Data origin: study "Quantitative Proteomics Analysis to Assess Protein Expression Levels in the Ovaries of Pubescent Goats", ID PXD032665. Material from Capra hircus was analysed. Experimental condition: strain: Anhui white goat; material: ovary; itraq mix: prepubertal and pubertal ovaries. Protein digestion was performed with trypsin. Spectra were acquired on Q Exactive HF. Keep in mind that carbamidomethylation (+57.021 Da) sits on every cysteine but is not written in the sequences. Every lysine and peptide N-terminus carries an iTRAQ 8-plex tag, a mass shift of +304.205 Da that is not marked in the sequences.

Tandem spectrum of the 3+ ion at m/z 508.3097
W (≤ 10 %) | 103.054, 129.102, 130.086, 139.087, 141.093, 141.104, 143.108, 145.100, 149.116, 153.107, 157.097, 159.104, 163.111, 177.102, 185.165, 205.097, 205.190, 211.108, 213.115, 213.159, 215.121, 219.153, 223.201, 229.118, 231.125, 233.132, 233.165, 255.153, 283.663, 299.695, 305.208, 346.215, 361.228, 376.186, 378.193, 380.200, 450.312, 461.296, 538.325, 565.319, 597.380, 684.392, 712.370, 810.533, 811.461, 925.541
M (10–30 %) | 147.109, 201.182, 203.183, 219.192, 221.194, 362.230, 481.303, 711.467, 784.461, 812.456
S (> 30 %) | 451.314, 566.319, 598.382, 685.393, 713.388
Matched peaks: internal FG-CO at 177.102 | internal VL-CO at 185.165 | internal FG at 205.097 | internal VL at 213.159 | y2++ at 299.695 | intact tag at 305.208 | b1+ at 362.230 | y1+ at 451.314 | a2+ at 481.303 | a3+ at 538.325 | b3+ at 566.319 | y2+ at 598.382 | a4+ at 685.393 | y3+ at 711.467 | b4+ at 713.388 | a5+ at 784.461 | y4+ at 810.533 | b5+ at 812.456 | b6+ at 925.541
Shortlist:
1. GFGFVLFK (firm)
Modifications: only the fixed ones; Molecular formula: C62[13C]14H115N15[15N]2O15; Intensity explained: 70%; Bonds covered: 6 of 7; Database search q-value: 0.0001; Order not shown by the fragments: F2-G3